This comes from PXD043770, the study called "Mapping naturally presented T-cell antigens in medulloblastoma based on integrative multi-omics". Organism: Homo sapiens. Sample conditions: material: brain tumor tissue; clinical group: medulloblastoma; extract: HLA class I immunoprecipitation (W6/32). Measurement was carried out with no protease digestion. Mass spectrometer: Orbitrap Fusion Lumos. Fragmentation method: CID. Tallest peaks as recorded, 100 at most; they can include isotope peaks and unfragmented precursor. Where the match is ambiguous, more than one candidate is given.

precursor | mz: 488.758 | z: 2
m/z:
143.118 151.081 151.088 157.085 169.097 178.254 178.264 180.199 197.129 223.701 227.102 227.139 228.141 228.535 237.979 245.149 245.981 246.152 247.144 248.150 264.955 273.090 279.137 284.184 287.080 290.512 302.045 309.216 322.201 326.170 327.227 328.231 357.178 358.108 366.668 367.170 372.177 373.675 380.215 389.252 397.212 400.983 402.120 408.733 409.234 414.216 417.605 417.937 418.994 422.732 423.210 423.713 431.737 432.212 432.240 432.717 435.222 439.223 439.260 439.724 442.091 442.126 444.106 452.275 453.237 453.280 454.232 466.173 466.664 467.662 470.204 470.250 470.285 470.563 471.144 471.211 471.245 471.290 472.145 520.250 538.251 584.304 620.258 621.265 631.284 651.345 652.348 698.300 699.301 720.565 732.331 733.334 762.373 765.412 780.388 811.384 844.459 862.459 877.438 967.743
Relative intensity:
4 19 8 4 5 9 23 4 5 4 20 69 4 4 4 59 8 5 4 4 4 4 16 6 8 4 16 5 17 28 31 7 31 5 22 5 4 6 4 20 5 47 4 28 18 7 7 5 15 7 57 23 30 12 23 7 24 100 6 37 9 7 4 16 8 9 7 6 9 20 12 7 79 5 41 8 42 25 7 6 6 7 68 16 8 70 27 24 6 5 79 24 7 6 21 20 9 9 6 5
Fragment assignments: b2 at 197.129 | b3 at 326.170 | b7²⁺ at 366.668 | b7²⁺ iso1 at 367.170 | b8²⁺ at 423.210 | b8²⁺ iso1 at 423.713 | y8²⁺ at 439.223 | y4 at 439.260 | y8²⁺ iso1 at 439.724 | internal PDGHI at 520.250 | b5 at 538.251 | y6 at 651.345 | y6 iso1 at 652.348 | b7 at 732.331 | b7 iso1 at 733.334 | y7-H2O at 762.373 | y7 at 780.388 | y8 at 877.438
Peptide matches:
  VPEPDGHII | confident
Formula: C44H69N11O14 | Bond coverage: 6 of 8 | Protein match: Phospholipid-transporting ATPase VD (ATP10D, Q9P241) | Protein positions: 355-363 | Neutral mass: 975.501 Da | Stretches of unproven order: P4-D5, G6-H7